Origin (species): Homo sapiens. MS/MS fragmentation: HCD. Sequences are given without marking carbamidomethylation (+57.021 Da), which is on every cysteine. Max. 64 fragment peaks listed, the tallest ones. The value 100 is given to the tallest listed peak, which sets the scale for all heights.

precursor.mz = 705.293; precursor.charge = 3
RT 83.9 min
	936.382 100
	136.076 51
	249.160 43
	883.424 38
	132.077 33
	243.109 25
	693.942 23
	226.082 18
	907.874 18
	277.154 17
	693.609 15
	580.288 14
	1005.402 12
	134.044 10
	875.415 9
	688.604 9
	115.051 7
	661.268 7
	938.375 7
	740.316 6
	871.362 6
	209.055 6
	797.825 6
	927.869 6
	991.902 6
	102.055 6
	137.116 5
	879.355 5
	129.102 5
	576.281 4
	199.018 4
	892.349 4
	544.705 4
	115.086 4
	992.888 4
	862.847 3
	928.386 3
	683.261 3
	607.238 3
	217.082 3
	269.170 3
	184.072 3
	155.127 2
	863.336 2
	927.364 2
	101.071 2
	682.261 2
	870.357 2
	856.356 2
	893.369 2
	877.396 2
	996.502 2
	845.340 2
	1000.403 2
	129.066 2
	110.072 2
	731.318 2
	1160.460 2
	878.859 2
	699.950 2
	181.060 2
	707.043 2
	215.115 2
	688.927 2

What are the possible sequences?
NQGGYDRYSGGNYRDNYD
Estimated confidence: almost certain

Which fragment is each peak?
134.044 (y1); 845.340 (y6); 1160.460 (y10); 740.316 (y12++); 797.825 (y13++); 879.355 (y14++); 907.874 (y15++); 936.382 (y16++); 1000.403 (y17++); 243.109 (b2); 870.357 (y14-H2O++); 927.869 (y16-NH3++); 991.902 (y17-NH3++); 226.082 (b2-NH3); 215.115 (a2); 115.051 (GG internal); 101.071 (imm Q); 136.076 (imm Y)